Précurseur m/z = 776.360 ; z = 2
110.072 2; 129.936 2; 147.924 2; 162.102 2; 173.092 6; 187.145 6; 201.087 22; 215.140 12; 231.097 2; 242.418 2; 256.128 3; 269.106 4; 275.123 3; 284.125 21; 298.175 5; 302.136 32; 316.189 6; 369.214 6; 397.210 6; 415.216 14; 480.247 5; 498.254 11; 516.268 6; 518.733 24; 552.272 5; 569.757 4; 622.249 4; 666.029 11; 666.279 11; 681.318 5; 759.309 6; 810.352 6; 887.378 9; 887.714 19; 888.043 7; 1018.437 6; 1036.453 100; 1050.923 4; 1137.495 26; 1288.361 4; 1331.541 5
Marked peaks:
552.272 → y(4)
681.318 → y(5)
810.352 → y(6)
1036.453 → y(8)
518.733 → y(8)^2+
201.087 → b(2)
302.136 → b(3)
415.216 → b(4)
516.268 → b(5)
1137.495 → b(10)
1018.437 → y(8)-H2O
284.125 → b(3)-H2O
397.210 → b(4)-H2O
498.254 → b(5)-H2O
173.092 → a(2)
187.145 → int(TL-CO)
215.140 → int(TL)
231.097 → int(ET)
269.106 → int(HM)
275.123 → int(HH)
298.175 → int(TLT-H2O)
316.189 → int(TLT)
622.249 → int(PEEEH)
759.309 → int(PEEEHH)
110.072 → Imm-H
Ranking:
* AETLTPEEEHHMK: very strong, 99%
Chemical formula: C65H102N18O24S
Monoisotopic mass: 1550.7035 Da
Share of listed intensity explained: 78%
Taxon: Homo sapiens
Precursor neutral mass: 1550.705 Da
Residues whose order the peaks leave open: A1-E2, P6-E7, H11-K13

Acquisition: Origin (species): Homo sapiens. Ions fragmented via HCD.